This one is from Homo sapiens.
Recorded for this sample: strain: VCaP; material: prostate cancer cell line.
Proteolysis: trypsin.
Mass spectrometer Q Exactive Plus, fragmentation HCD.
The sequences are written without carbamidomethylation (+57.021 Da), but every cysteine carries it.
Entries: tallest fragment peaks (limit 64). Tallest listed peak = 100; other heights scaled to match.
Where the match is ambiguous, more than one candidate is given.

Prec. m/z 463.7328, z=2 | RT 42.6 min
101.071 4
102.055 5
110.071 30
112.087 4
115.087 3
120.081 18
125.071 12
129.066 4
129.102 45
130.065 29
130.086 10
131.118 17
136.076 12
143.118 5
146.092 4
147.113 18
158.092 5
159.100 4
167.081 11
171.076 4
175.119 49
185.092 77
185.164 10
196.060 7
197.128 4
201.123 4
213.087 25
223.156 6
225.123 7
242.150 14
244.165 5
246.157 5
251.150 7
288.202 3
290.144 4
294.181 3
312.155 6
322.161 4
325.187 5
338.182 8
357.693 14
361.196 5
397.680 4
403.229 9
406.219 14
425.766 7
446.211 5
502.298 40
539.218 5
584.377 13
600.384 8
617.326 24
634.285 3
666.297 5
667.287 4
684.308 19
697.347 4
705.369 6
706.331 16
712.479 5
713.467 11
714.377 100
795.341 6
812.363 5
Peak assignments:
m/z 714.377: y(6)
m/z 185.092: a(2)
m/z 175.119: y(1)
m/z 502.298: y(4)
m/z 213.087: b(2)
m/z 617.326: y(5)
m/z 406.219: y(7)²⁺
m/z 357.693: y(6)²⁺
m/z 403.229: y(3)
m/z 312.155: int. PDV
m/z 158.092: y(1)-NH3
m/z 290.144: y(2)
m/z 112.087: Imm-R-NH3
m/z 697.347: y(6)-NH3
Assignment: DPPDVLDR
Confidence: secure
Alternative assignments: none in contention
Explained intensity: 45%
Bonds covered: 7 of 7
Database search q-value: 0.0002
Observed mass: 925.451 Da